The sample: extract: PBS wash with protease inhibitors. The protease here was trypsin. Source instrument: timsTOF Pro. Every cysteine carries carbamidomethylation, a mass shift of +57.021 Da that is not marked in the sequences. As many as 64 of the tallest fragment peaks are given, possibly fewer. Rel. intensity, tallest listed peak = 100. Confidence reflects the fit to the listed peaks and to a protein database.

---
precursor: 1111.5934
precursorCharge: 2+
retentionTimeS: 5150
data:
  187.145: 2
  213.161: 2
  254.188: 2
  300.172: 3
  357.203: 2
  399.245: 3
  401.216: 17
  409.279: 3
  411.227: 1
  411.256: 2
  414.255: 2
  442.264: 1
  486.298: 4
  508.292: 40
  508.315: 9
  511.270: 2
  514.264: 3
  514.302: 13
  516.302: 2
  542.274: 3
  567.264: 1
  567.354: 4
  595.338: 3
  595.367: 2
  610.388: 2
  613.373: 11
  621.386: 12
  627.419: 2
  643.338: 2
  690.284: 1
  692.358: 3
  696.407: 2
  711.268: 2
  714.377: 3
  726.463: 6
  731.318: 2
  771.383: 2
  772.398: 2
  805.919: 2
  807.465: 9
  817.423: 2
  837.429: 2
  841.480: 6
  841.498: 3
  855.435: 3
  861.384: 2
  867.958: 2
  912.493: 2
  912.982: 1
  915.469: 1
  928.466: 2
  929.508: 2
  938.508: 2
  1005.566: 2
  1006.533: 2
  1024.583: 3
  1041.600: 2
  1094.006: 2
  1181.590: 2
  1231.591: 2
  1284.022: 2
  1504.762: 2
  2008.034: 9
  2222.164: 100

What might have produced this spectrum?
TLWIVLDSIDQMWLPVHR 99%

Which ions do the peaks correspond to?
187.145 → a2
401.216 → b3
508.292 → y4
514.302 → b4
595.367 → b5-H2O
613.373 → b5
621.386 → y5
726.463 → b6
807.465 → y6
841.480 → b7
938.508 → y7
1041.600 → b9
1181.590 → y9
2008.034 → y16

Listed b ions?
b3, b4, b5, b6, b7 and b9.

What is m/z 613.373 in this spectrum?
The peak at m/z 613.373 is the ion b5, which here means the first 5 residues (TLWIV), charge 1+.

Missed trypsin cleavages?
It has none.

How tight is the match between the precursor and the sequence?
The expected m/z is 1111.5932, making the error +0.2 ppm.